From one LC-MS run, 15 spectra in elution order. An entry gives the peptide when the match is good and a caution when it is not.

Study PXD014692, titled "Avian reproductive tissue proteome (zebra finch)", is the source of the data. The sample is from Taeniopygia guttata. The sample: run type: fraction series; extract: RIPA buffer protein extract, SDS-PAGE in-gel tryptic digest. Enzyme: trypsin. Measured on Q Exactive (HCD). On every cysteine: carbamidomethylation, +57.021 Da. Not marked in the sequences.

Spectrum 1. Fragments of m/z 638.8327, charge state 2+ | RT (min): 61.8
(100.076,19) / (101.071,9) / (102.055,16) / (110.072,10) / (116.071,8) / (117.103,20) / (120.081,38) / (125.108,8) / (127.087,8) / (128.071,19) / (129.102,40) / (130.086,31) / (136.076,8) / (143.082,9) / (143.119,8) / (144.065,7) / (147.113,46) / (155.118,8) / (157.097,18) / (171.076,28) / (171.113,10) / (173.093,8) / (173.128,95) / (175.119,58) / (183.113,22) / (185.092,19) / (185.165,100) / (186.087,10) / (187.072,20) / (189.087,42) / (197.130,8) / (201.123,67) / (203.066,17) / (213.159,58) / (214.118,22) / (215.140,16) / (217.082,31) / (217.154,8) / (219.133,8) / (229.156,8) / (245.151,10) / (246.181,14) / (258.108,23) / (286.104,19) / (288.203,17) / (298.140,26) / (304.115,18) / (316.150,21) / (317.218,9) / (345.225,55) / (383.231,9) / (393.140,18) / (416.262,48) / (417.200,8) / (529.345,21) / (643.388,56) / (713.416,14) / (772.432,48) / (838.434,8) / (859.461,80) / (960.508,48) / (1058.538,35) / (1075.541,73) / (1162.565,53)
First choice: LSDTSENLAGLR picked at isotope +1
Confidence: 99%
Next best: nothing close
PTMs: none
Molecular formula: C52H90N16O21
Peak labels: y1 (175.119), y2 (288.203), y3 (345.225), y4 (416.262), y5 (529.345), y6 (643.388), y7 (772.432), y8 (859.461), y9 (960.508), y10 (1075.541), y11 (1162.565), b2 (201.123), b3 (316.150), b4 (417.200), b2-18 (183.113), b3-18 (298.140), a2 (173.128), int GL-28 (143.119), int TS-18 (171.076), int GL (171.113), int TS (189.087), int SD (203.066), int DT (217.082), int SDT-18 (286.104), int SDT (304.115), immonium E (102.055)

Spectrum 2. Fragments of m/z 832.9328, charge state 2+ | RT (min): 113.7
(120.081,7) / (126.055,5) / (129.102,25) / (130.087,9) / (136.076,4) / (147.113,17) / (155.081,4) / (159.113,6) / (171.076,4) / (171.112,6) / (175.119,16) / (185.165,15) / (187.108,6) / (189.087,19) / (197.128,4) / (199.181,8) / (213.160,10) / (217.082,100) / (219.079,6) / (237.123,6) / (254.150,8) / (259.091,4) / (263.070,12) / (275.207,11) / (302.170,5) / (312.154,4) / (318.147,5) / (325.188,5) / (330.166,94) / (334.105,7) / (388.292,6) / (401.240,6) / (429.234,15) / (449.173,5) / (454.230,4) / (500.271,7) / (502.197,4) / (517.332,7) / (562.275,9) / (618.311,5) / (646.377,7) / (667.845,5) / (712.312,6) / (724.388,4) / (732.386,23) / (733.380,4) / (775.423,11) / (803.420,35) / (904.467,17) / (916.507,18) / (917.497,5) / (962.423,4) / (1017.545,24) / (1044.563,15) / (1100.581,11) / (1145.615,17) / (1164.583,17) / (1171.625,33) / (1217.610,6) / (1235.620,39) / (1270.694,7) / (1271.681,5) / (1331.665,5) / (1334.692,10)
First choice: SELVAM[+15.9949]LEEEELKK picked at isotope +1
Confidence: 99%
Next best: nothing close
PTMs: oxidation on M6
Molecular formula: C71H122N16O27S
Peak labels: y1 (147.113), y2 (275.207), y3 (388.292), y4 (517.332), y5 (646.377), y6 (775.423), y7 (904.467), y8 (1017.545), y9 (1164.583), y10 (1235.620), y10^2 (618.311), y11 (1334.692), y11^2 (667.845), y12^2 (724.388), b2 (217.082), b3 (330.166), b4 (429.234), b5 (500.271), y1-18 (129.102), y1-17 (130.087), y9-64 (1100.581), y10-64 (1171.625), y10-18 (1217.610), y11-64 (1270.694), b3-18 (312.154), a2 (189.087), a3 (302.170), a4 (401.240), int VA (171.112), int LV-28 (185.165), int LV (213.160), int AM[+15.9949] (219.079), int EE (259.091), int VAM[+15.9949] (318.147)

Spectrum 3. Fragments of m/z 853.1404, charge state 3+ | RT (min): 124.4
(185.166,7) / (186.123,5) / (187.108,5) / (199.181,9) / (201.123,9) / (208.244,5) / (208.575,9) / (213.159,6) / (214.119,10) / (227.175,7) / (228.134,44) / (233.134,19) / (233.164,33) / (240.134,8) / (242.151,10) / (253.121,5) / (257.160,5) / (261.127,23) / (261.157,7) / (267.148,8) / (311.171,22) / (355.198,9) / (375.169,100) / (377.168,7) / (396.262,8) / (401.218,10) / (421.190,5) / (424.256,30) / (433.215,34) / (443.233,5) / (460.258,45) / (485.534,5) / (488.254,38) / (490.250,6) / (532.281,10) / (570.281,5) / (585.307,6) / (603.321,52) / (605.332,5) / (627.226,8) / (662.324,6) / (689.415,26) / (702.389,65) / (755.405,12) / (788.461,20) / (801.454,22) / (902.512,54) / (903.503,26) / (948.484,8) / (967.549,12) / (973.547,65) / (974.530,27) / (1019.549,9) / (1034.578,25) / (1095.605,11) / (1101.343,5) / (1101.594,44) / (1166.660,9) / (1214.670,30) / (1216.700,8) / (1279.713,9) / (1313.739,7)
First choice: GGIM[+15.9949]IPEKSQGKVLQATVVAVGSGGR picked at isotope +2
Confidence: 99%
Next best: nothing close
PTMs: oxidation on M4
Molecular formula: C109H191N33O35S
Peak labels: y5 (433.215), y6 (532.281), y7 (603.321), y8 (702.389), y9 (801.454), y10 (902.512), y11 (973.547), y12 (1101.594), y13 (1214.670), y14 (1313.739), y21^2 (1034.578), b3 (228.134), b4 (375.169), b5 (488.254), b6 (585.307), b4-64 (311.171), b5-64 (424.256), a5 (460.258), int VL-28 (185.166), int GK (186.123), int TV (201.123), int VL (213.159), int IM[+15.9949]-28 (233.134), int LQ (242.151), int IM[+15.9949] (261.127), int PEK (355.198)

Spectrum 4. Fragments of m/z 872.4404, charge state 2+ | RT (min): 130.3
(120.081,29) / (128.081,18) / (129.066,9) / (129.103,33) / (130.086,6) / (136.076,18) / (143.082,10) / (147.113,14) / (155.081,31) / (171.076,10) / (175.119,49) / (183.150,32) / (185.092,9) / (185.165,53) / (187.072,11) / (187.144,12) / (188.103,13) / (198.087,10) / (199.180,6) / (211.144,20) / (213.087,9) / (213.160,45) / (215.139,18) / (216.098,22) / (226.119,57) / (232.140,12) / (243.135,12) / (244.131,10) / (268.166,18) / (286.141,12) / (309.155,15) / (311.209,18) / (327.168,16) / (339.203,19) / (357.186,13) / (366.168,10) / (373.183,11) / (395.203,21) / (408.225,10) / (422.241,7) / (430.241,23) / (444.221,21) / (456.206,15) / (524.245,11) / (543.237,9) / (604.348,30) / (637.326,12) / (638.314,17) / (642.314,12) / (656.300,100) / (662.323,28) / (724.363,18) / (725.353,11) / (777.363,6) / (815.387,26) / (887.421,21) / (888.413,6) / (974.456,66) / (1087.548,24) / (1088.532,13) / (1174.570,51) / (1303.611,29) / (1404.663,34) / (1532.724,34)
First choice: LPGATESISYSLEYGR picked at isotope +1
Confidence: 99%
Next best: nothing close
PTMs: none
Molecular formula: C77H119N19O27
Peak labels: y1 (175.119), y2 (232.140), y3 (395.203), y4 (524.245), y5 (637.326), y6 (724.363), y7 (887.421), y8 (974.456), y9 (1087.548), y10 (1174.570), y11 (1303.611), y12 (1404.663), y14 (1532.724), y15^2 (815.387), b2 (211.144), b3 (268.166), b4 (339.203), b5-18 (422.241), b7-18 (638.314), b11-18 (1088.532), a2 (183.150), a4 (311.209), int GA (129.066), int PG (155.081), int LE-28 (215.139), int PGA (226.119), int LE (243.135), int PGAT (327.168), int PGATE (456.206), int PGATES (543.237), immonium Y (136.076)

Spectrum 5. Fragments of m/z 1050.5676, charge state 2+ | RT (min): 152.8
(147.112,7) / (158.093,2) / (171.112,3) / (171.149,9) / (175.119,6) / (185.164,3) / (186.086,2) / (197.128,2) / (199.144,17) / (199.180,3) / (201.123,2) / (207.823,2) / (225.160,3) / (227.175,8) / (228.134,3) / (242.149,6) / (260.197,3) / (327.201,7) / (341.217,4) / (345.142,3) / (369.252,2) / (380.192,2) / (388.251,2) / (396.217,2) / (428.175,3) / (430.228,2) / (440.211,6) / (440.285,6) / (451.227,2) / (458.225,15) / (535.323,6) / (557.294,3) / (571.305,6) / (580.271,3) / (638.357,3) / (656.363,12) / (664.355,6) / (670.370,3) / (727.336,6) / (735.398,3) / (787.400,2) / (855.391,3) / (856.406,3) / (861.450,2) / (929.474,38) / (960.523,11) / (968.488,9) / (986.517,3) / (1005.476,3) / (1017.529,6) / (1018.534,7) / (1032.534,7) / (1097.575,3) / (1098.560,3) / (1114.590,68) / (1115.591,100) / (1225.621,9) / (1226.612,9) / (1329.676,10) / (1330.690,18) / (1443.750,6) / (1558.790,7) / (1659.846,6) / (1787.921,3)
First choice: VVIGATDLSQPGPGAAEFQIK picked at isotope +2
Confidence: 95%
Next best: VVIGATDLSQ[+0.9840]PGPGAAEFQIK picked at isotope +1 - 5%
The 1 Da shift has two readings: isotope or deamidation.
PTMs: none
Molecular formula: C94H152N24O30
Peak labels for the first candidate: y1 (147.112), y2 (260.197), y3 (388.251), y4 (535.323), y5 (664.355), y6 (735.398), y9 (960.523), y10 (1017.529), y11 (1114.590), y13 (1329.676), b2 (199.144), b4 (369.252), b5 (440.285), b7 (656.363), y11-17 (1097.575), y12-17 (1225.621), b7-18 (638.357), a2 (171.149), int IGA (242.149), int VIGA (341.217), int GATD (345.142), int QPGP (380.192), int PGPGAA (451.227), y10 isotope (1018.534), y11 isotope (1115.591), y13 isotope (1330.690)

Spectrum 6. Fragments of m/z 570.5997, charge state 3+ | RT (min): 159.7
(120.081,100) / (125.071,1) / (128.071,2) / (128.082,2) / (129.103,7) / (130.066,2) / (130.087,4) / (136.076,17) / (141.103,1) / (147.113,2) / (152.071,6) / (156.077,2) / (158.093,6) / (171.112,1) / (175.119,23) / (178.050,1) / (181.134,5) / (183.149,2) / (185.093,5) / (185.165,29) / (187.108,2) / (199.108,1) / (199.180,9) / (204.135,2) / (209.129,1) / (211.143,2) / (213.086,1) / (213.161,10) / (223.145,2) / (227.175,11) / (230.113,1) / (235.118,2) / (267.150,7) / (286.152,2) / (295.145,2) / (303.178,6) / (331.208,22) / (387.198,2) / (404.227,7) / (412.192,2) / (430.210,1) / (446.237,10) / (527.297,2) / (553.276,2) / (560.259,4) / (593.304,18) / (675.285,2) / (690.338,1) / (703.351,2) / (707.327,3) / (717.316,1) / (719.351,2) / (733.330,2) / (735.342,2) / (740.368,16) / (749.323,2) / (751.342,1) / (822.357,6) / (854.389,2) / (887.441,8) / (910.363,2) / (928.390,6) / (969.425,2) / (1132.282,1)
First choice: DPPHNNFFFFDGVR picked at isotope +1
Confidence: 99%
Next best: nothing close
PTMs: none
Molecular formula: C81H105N21O21
Peak labels: y1 (175.119), y3 (331.208), y4 (446.237), y5 (593.304), y6 (740.368), y7 (887.441), b2 (213.086), b6 (675.285), b7 (822.357), b8 (969.425), y1-17 (158.093), a2 (185.093), int PH (235.118), int FF-28 (267.150), int FF (295.145), int PPHNN (560.259), int PPHNNF (707.327), immonium F (120.081)

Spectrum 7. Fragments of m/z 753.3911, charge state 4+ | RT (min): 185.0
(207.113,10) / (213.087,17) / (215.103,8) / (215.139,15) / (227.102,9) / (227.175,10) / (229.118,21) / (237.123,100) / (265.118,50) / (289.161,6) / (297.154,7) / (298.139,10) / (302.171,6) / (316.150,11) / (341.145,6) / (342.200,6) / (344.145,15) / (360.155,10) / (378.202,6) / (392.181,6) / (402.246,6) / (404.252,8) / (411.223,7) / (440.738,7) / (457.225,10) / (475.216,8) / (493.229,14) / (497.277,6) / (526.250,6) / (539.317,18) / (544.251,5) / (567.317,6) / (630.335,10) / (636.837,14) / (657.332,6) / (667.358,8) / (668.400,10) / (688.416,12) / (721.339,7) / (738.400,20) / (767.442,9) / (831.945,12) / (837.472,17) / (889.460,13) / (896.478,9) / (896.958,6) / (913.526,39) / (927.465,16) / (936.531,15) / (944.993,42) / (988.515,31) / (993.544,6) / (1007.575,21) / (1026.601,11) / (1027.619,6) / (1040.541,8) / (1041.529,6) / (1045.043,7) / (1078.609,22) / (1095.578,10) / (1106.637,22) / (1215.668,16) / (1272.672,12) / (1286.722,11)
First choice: TYLDLDVTLSPETFQAHAAVVAQHLNR picked at isotope +1
Confidence: 99%
Next best: nothing close
PTMs: none
Molecular formula: C134H209N37O42
Peak labels: y2 (289.161), y3 (402.246), y5 (667.358), y6 (738.400), y7 (837.472), y8 (936.531), y9 (1007.575), y10 (1078.609), y11 (1215.668), y12 (1286.722), y15^2 (831.945), y16^2 (896.478), y17^2 (944.993), y17^3 (630.335), y18^2 (988.515), y19^2 (1045.043), y20^2 (1095.578), b2 (265.118), b3 (378.202), b4 (493.229), b6 (721.339), b4-18 (475.216), a2 (237.123), int DV (215.103), int TL (215.139), int PE (227.102), int LD (229.118), int DVT-18 (298.139), int TLS (302.171), int DVT (316.150), int LDL (342.200), int DLD (344.145), int YLD (392.181)

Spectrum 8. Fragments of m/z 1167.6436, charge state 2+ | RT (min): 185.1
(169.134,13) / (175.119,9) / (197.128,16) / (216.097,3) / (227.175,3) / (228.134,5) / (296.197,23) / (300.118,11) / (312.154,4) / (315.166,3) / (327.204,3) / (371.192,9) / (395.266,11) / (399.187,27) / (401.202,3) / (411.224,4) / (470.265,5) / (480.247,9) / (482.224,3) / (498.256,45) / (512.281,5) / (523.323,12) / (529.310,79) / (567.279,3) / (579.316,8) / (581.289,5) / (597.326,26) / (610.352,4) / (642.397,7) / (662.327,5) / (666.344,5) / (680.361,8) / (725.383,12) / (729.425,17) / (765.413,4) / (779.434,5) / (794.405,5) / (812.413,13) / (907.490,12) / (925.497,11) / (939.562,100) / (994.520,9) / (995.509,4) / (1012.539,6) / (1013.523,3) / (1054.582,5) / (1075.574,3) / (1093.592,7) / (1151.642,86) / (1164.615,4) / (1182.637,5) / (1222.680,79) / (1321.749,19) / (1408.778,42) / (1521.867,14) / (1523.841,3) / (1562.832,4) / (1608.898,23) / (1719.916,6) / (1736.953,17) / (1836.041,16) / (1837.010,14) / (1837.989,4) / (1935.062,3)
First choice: SDPVVVQSLSVAPDPISIPGSLR picked at isotope +1
Confidence: 99%
Next best: nothing close
PTMs: none
Molecular formula: C103H173N27O34
Peak labels: y1 (175.119), y5 (529.310), y6 (642.397), y7 (729.425), y9 (939.562), y10 (1054.582), y11 (1151.642), y12 (1222.680), y13 (1321.749), y14 (1408.778), y15 (1521.867), y16 (1608.898), y17 (1736.953), b3 (300.118), b4 (399.187), b5 (498.256), b6 (597.326), b7 (725.383), b8 (812.413), b9 (925.497), b10 (1012.539), b12 (1182.637), y5-17 (512.281), y17-17 (1719.916), b5-18 (480.247), b6-18 (579.316), b8-18 (794.405), b9-18 (907.490), b10-18 (994.520), b10-17 (995.509), b11-18 (1093.592), b12-18 (1164.615), a4 (371.192), int PV-28 (169.134), int PV (197.128), int QS (216.097), int VQ (228.134), int PVV (296.197), int DPV (312.154), int VQS (315.166), int VVQ (327.204), int PVVV (395.266), int DPVV (411.224), int PVVVQ (523.323), int PVVVQS (610.352)

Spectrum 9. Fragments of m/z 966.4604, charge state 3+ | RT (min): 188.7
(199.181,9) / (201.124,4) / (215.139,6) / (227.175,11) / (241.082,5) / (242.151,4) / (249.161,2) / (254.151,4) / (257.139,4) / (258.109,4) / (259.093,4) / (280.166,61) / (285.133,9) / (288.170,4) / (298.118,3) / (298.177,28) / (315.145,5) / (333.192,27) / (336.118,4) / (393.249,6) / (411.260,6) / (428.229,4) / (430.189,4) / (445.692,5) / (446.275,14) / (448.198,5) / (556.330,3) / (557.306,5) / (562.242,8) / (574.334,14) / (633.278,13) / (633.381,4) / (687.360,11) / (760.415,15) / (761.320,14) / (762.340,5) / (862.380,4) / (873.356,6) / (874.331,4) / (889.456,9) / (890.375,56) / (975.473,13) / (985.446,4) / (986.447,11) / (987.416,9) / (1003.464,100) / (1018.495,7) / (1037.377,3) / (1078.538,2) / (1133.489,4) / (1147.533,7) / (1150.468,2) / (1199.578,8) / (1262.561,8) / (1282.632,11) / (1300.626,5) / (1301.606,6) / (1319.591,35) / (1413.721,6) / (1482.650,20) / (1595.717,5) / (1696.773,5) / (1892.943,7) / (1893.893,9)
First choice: HFYNAQEIPVTLYGDEEEWQLWK picked at isotope +2
Confidence: 99%
Next best: nothing close
PTMs: none
Molecular formula: C136H187N31O40
Peak labels: y2 (333.192), y3 (446.275), y4 (574.334), y5 (760.415), y6 (889.456), y7 (1018.495), y8 (1147.533), y9 (1262.561), y10 (1319.591), y11 (1482.650), y12 (1595.717), y13 (1696.773), b2 (285.133), b3 (448.198), b4 (562.242), b5 (633.278), b7 (890.375), b7^2 (445.692), b8 (1003.464), b10 (1199.578), b11 (1300.626), b12 (1413.721), y4-17 (557.306), b3-18 (430.189), b7-17 (873.356), b8-18 (985.446), b8-17 (986.447), b11-18 (1282.632), a2 (257.139), a7 (862.380), a8 (975.473), int VT (201.124), int TL (215.139), int EE-18 (241.082), int QL (242.151), int QE (258.109), int EE (259.093), int PVT-18 (280.166), int PVT (298.177), int WQ (315.145), int YGD (336.118), int IPVT (411.260), int WQL (428.229)

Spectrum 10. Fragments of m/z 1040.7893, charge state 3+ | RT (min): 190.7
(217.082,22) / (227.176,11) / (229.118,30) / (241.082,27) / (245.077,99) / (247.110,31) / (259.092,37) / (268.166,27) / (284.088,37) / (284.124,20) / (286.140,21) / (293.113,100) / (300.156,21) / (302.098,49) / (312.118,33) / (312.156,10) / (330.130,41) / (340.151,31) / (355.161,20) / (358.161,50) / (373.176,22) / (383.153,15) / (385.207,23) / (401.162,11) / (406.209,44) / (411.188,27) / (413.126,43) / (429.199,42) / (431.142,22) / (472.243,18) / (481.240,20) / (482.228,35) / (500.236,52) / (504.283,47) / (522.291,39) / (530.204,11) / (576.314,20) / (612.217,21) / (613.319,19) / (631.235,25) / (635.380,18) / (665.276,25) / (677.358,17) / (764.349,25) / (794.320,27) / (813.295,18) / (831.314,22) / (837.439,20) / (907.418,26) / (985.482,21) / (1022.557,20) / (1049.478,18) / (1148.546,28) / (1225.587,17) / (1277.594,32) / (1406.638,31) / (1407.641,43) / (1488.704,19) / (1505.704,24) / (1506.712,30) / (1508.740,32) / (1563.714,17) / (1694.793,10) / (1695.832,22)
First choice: EDLAALEKDYEEVGLDSVEAEAEEGDEY picked at isotope +3
Confidence: 90%
Next best: nothing close
PTMs: none
Molecular formula: C132H197N29O58
Peak labels: y5 (612.217), b2 (245.077), b3 (358.161), b4 (429.199), b5 (500.236), b6 (613.319), b9 (985.482), b10 (1148.546), b11 (1277.594), b12 (1406.638), b13 (1505.704), y2-18 (293.113), b3-18 (340.151), b4-18 (411.188), b5-18 (482.228), a2 (217.082), a5 (472.243), int EGD-18 (284.088), int EVG (286.140), int DLA (300.156), int EGD (302.098), int EAE-18 (312.118), int EAE (330.130), int AALE (385.207), int EEGD (431.142), b12 isotope (1407.641), b13 isotope (1506.712)

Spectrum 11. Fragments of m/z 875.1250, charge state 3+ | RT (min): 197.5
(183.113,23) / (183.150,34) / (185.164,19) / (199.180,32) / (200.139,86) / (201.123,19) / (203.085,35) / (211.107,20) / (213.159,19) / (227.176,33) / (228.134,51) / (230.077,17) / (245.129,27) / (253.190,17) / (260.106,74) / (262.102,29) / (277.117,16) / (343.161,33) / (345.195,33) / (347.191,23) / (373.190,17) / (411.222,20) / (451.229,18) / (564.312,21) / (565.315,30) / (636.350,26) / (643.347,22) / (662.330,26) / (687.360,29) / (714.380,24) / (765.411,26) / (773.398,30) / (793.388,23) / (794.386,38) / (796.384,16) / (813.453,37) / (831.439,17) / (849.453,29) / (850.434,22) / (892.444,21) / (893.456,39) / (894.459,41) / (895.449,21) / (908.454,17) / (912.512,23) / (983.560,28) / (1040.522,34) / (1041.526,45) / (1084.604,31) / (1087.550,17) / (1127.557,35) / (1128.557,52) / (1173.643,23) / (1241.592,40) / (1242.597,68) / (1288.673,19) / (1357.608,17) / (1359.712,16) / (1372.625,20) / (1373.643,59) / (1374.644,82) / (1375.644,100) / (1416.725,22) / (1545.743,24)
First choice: FKETPFVPIGM[+15.9949]AGFTAVVAYGLYK picked at isotope +1
Confidence: 85%
Next best: nothing close
PTMs: oxidation on M11
Molecular formula: C127H188N26O32S
Peak labels: y5 (643.347), y6 (714.380), y7 (813.453), y8 (912.512), y9 (983.560), y10 (1084.604), y12 (1288.673), y13 (1359.712), b7 (849.453), y15-18^2 (773.398), b7-18 (831.439), b13-18^2 (687.360)

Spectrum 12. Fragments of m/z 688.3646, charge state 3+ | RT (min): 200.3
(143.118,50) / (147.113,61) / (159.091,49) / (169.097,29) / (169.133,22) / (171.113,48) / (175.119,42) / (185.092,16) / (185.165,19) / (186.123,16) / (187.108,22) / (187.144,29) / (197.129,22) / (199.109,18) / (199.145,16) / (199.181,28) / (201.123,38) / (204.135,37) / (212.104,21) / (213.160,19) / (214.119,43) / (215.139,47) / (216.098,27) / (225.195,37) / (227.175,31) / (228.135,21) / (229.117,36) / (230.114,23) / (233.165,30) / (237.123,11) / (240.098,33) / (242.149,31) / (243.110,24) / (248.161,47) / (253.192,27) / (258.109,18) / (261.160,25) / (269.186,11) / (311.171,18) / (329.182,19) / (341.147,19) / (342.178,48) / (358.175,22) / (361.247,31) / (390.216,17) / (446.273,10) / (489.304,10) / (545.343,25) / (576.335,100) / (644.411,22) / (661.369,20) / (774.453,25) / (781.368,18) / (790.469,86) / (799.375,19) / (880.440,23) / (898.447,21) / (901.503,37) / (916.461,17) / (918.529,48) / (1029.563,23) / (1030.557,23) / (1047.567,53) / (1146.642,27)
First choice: VNQWTTSVVEQTLSQLTK picked at isotope +1
Confidence: 99%
Next best: nothing close
PTMs: none
Molecular formula: C90H148N24O31
Peak labels: y1 (147.113), y2 (248.161), y3 (361.247), y4 (489.304), y5 (576.335), y7 (790.469), y8 (918.529), y9 (1047.567), y10 (1146.642), b2 (214.119), b3 (342.178), b8 (916.461), y8-17 (901.503), y9-18 (1029.563), y9-17 (1030.557), b7-18 (799.375), b8-18 (898.447), a2 (186.123), int LSQ-18 (311.171), int LSQ (329.182), immonium W (159.091)

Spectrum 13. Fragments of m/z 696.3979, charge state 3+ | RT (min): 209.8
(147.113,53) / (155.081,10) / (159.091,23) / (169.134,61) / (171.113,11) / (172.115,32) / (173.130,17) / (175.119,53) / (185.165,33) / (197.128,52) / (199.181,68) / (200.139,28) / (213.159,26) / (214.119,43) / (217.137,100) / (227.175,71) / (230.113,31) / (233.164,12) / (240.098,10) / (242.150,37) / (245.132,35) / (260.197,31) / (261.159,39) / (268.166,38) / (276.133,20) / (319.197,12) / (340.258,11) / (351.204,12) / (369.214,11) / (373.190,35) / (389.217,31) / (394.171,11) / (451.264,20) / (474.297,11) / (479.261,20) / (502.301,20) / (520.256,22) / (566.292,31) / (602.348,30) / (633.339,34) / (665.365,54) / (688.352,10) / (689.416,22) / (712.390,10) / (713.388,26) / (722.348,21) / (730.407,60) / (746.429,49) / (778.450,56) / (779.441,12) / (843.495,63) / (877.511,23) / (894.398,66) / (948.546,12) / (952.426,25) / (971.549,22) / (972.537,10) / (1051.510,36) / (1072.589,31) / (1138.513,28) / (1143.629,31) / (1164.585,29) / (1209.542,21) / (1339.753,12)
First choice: MLQFLLPVATQIQQDVIK picked at isotope +2
Confidence: 99%
Next best: nothing close
PTMs: none
Molecular formula: C96H161N23O26S
Peak labels: y1 (147.113), y2 (260.197), y4 (474.297), y5 (602.348), y6 (730.407), y8 (971.549), y9 (1072.589), y10 (1143.629), y12 (1339.753), b2 (245.132), b3 (373.190), b4 (520.256), b5 (633.339), b6 (746.429), y6-18 (712.390), y6-17 (713.388), a2 (217.137), int PVA (268.166), int PVAT (369.214), int LQF (389.217), int LQFL (502.301)

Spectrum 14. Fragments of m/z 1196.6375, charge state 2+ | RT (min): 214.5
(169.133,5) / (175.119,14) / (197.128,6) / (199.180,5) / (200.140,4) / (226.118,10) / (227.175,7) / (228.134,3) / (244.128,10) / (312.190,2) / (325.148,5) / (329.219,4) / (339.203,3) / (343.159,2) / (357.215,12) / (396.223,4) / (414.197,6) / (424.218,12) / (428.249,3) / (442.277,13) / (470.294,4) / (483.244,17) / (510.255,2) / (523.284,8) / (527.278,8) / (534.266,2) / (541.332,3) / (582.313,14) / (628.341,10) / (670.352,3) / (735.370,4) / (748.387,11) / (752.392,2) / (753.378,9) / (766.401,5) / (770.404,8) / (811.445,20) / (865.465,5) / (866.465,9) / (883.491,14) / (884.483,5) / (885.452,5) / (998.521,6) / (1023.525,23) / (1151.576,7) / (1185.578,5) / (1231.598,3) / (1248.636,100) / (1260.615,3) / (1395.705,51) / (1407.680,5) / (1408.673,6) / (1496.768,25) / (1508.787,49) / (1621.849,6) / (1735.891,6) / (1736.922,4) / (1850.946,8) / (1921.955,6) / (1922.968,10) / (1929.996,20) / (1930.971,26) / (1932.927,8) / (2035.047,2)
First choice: GSVLLADNIIFPGAPDFLNYVR picked at isotope +1
Confidence: 99%
Next best: nothing close
PTMs: none
Molecular formula: C112H171N27O31
Peak labels: y1 (175.119), y6 (811.445), y8 (1023.525), y10 (1151.576), y11 (1248.636), y12 (1395.705), y13 (1508.787), y14 (1621.849), y15 (1735.891), y16 (1850.946), y17 (1921.955), y18 (2035.047), b3 (244.128), b4 (357.215), b5 (470.294), b6 (541.332), b8 (770.404), b9 (883.491), y4-17 (534.266), y11-17 (1231.598), b3-18 (226.118), b4-18 (339.203), b8-18 (752.392), b8-17 (753.378), b9-18 (865.465), b9-17 (866.465), a4 (329.219), int LL-28 (199.180), int NI-28 (200.140), int LL (227.175), int NI (228.134), int DNI (343.159), int LADN (414.197), y17 isotope (1922.968)

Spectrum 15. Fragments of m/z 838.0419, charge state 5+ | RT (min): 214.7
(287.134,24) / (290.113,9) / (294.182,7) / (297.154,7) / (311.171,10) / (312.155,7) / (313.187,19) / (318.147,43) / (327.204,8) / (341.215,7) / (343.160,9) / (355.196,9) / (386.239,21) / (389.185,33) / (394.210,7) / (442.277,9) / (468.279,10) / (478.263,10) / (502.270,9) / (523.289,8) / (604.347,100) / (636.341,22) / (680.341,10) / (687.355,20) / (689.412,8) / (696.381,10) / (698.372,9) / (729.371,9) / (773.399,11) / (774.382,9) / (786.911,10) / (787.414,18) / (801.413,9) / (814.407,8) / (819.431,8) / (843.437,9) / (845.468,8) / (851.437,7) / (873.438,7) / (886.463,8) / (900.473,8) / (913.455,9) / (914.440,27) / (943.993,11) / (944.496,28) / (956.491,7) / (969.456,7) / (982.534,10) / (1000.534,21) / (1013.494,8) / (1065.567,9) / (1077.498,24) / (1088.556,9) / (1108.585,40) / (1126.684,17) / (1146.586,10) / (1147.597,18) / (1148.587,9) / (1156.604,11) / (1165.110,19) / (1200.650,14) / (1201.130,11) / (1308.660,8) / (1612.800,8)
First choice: VM[+15.9949]AALSNAVKNLDNLSQALSELSNLHAYNLRVDPVNFK picked at isotope +1
Confidence: 80%
Next best: VM[+15.9949]AALSNAVKNLDNLSQ[+0.9840]ALSELSNLHAYNLRVDPVNFK - 5%
The 1 Da shift has two readings: isotope or deamidation.
Peak labels for the first candidate: y2 (294.182), y5 (604.347), y13^2 (786.911), y15^2 (900.473), y16^2 (943.993), y17^2 (1000.534), y19^2 (1108.585), y20^2 (1165.110), y21^2 (1200.650), y22^3 (843.437), b3 (318.147), b4 (389.185), b5 (502.270), b8 (774.382), b9 (873.438), b14^2 (729.371), y7-17 (801.413), y20-17^2 (1156.604), int SQA (287.134), int M[+15.9949]AA (290.113), int PVN (311.171), int VDP (312.155), int QAL (313.187), int NLD (343.160), y13^2 isotope (787.414), y16^2 isotope (944.496)